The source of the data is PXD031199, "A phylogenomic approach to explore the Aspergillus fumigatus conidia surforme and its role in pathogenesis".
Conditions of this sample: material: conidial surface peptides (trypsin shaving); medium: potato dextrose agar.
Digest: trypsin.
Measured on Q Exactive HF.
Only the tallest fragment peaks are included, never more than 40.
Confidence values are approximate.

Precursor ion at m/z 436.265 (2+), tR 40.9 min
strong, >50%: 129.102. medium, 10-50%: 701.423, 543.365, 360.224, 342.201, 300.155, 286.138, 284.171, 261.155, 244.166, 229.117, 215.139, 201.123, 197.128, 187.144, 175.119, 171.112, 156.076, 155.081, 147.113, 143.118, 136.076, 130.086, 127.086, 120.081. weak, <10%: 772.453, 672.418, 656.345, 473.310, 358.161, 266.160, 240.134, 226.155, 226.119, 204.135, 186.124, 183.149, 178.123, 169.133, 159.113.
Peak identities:
ion	m/z
y1-H2O	129.102
y1-NH3	130.086
a2	143.118
y1	147.113
b2	171.112
y2-H2O	186.124
y2	204.135
y3	261.155
b3	286.138
internal ADL	300.155
y7-H2O++	342.201
y4	360.224
y5	473.310
y7	701.423
y8	772.453
ID: VADLLVGGK
P(correct): 99%
Alternatives: none close
Molecular formula: C39H70N10O12
Monoisotopic mass: 870.5175 Da
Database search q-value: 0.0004
Residues the ladder does not order: none